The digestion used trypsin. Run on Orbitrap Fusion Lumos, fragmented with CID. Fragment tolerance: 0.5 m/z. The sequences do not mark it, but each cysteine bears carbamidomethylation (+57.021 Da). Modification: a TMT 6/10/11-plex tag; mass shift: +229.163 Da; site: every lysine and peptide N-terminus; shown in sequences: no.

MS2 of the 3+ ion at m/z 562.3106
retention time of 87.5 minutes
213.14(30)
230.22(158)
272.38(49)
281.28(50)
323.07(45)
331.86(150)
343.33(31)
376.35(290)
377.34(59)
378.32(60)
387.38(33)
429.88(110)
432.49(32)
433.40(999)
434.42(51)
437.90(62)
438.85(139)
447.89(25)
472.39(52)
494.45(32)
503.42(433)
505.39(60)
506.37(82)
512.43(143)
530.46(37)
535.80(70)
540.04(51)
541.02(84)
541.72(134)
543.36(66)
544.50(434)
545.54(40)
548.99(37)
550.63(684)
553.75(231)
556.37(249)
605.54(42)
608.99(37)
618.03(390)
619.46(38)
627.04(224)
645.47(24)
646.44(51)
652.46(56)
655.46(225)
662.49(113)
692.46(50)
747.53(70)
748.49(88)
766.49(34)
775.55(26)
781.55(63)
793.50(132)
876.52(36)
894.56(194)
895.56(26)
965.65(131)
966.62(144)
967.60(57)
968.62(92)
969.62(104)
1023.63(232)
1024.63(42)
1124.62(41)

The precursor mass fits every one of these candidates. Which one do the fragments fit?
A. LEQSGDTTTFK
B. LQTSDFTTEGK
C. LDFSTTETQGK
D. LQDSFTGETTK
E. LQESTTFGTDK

LDFSTTETQGK, choice C.

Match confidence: 0.99
Annotated peaks: 376.35 y1; 433.40 y2; 281.28 y3++; 662.49 y4; 331.86 y4++; 541.02 y8++; 343.33 b1; 692.46 b4; 793.50 b5; 894.56 b6; 447.89 b6++; 1023.63 b7; 512.43 b7++; 1124.62 b8; 627.04 b9++; 655.46 b10++; 544.50 y3-NH3; 645.47 y4-NH3; 876.52 b6-H2O; 438.85 b6-H2O++; 503.42 b7-H2O++; 618.03 b9-H2O++; 646.44 b10-H2O++; 556.37 precursor-H2O+++; 377.34 y1 isotope; 434.42 y2 isotope; 545.54 y3-NH3 isotope; 895.56 b6 isotope; 1024.63 b7 isotope